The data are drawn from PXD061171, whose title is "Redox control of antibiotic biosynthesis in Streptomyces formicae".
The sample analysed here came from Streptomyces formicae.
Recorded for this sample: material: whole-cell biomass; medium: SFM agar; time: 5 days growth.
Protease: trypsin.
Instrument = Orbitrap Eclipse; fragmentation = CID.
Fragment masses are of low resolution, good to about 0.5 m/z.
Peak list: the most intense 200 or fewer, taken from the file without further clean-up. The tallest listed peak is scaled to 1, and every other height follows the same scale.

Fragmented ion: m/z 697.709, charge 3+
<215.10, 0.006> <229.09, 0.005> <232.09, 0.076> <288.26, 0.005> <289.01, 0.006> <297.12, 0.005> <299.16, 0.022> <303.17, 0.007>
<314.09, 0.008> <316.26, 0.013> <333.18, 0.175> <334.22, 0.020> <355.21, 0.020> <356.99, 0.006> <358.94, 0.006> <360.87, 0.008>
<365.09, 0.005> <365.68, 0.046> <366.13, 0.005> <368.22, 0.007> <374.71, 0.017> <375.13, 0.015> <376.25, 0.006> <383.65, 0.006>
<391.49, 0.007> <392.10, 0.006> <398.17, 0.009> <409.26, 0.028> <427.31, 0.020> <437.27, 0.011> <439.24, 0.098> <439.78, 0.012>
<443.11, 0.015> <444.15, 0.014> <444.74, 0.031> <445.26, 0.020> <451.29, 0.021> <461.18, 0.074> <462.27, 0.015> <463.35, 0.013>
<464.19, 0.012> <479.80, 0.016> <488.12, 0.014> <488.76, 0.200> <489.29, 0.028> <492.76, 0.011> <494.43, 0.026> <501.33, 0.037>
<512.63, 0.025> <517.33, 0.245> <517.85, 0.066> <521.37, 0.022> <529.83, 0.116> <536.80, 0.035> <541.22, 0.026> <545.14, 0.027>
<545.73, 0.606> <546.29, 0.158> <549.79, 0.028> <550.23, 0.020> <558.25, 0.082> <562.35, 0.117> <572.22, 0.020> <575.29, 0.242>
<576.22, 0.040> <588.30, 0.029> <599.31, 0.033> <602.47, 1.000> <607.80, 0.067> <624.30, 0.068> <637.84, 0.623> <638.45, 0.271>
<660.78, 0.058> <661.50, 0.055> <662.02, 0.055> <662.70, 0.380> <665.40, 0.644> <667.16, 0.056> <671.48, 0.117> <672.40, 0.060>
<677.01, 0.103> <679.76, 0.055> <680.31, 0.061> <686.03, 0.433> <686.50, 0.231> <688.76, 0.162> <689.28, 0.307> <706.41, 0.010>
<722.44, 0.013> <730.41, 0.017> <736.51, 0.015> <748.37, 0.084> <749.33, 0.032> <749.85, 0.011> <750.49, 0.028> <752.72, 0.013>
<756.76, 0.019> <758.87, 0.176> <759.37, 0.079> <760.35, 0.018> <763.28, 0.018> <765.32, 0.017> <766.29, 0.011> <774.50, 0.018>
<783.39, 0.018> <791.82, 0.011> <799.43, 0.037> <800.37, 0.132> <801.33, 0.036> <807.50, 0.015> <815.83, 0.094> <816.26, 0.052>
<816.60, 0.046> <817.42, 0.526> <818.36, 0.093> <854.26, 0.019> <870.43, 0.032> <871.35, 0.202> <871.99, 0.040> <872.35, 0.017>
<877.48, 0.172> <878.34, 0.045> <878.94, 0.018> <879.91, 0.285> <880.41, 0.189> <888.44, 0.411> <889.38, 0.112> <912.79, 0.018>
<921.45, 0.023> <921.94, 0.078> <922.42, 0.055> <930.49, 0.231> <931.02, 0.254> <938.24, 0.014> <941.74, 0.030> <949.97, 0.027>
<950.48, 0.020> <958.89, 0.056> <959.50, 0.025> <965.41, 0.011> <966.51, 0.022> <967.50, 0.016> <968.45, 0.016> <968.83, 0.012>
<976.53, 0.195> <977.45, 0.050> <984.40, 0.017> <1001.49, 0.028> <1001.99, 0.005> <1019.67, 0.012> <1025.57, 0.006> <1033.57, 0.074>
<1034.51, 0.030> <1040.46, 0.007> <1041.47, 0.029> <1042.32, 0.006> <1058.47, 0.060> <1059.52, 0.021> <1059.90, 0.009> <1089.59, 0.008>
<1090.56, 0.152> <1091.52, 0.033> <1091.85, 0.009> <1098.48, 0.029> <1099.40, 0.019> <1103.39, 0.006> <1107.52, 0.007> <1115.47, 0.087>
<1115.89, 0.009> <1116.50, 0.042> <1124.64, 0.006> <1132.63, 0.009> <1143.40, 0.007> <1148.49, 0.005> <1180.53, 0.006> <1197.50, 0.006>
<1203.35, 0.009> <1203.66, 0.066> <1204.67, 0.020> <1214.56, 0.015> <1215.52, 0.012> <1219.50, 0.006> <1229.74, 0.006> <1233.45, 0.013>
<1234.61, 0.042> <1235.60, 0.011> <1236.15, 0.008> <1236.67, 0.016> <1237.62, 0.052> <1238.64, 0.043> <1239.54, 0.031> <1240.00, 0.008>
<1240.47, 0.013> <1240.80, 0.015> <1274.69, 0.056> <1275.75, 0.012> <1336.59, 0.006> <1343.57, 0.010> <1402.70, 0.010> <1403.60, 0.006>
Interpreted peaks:
232.09 → y2
333.18 → y3
461.18 → y4
575.29 → y5
689.28 → y6
817.42 → y7
888.44 → y8
444.74 → y8^2+
1001.49 → y9
501.33 → y9^2+
1058.47 → y10
529.83 → y10^2+
1115.47 → y11
607.80 → y12^2+
562.35 → b3
748.37 → b5
877.48 → b6
439.24 → b6^2+
976.53 → b7
488.76 → b7^2+
1033.57 → b8
517.33 → b8^2+
1090.56 → b9
545.73 → b9^2+
1203.66 → b10
602.47 → b10^2+
1274.69 → b11
637.84 → b11^2+
758.87 → b13^2+
815.83 → b14^2+
879.91 → b15^2+
930.49 → b16^2+
799.43 → y7-18
800.37 → y7-17
870.43 → y8-18
871.35 → y8-17
558.25 → y11^2+ or y5-17
462.27 → y4 iso1
576.22 → y5 iso1
749.33 → b5 iso1
801.33 → y7-17 iso1
818.36 → y7 iso1
878.34 → b6 iso1
889.38 → y8 iso1
977.45 → b7 iso1
1034.51 → b8 iso1
1059.52 → y10 iso1
1091.52 → b9 iso1
1204.67 → b10 iso1
1275.75 → b11 iso1
Candidate: [TMTpro]-TGVSVEVGGLAQNNQTGR
Estimated probability: 99%
Mods: a TMTpro tag on the N-terminus; Elemental formula: C80[13C]7H148N26[15N]2O31; Calculated monoisotopic mass: 2090.1041 Da; Share of listed intensity explained: 57%; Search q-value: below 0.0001; Protein: Internalin, putative (KY5_5654, A0A291QGE2); Protein's organism: Streptomyces formicae